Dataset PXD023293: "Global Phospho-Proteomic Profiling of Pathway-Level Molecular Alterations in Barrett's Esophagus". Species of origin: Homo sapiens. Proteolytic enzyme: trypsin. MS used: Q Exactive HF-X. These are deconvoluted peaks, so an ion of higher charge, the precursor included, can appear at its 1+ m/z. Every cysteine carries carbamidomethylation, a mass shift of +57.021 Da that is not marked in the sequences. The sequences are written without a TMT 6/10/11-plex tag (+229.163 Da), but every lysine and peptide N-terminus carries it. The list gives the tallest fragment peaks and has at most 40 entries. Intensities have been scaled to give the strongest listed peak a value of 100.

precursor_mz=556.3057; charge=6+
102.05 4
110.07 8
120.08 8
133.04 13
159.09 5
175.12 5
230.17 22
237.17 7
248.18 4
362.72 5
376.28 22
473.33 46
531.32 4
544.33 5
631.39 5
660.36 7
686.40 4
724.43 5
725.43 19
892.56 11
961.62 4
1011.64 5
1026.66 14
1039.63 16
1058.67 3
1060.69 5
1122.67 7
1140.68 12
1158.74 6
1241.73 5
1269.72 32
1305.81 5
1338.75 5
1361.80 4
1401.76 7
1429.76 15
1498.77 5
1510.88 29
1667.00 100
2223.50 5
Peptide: YKAAFTECCQAADKAACLLPK
Confidence: high, 90%
Modifications: only the fixed ones
Monoisotopic mass: 3331.7902 Da
Mass error: +0.1 ppm
Intensity explained: 48%
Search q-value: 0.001
Protein's organism: Homo sapiens
Identified fragments: y1+ 376.28, y2+ 473.33, y2++ 237.17, b4+ 892.56, b5+ 1039.63, b6+ 1140.68, b7+ 1269.72, b8+ 1429.76, b6-H2O+ 1122.67, a5+ 1011.64, a7+ 1241.73, a8+ 1401.76, internal ADK 544.33, imm(E) 102.05, imm(F) 120.08, imm(C(cam)) 133.04, tag ion 230.17